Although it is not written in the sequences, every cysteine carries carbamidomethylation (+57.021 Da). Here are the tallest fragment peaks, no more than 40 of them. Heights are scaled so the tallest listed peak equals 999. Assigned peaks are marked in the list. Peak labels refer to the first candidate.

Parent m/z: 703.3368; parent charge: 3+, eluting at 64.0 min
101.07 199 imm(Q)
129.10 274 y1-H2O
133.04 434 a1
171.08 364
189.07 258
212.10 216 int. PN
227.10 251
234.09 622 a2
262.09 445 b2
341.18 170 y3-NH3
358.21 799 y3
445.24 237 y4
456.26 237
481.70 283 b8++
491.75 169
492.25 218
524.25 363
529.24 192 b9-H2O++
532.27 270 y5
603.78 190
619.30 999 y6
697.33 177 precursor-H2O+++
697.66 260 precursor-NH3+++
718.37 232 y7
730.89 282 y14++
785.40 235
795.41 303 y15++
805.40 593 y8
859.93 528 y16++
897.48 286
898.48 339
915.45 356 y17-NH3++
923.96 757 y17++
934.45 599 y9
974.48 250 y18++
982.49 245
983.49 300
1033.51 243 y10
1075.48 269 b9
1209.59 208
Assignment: CTQEEARSLVESVSSSPNK (0.99)
Theoretical neutral mass: 2106.9852 Da
Matched intensity: 73%
Bond coverage: 14 of 18
Precursor neutral mass: 2106.989 Da

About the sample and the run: The specimen is from Homo sapiens. Experimental condition: method: Q Exactive, LC-MS/MS. Proteins were proteolysed with trypsin. Dissociation method: HCD.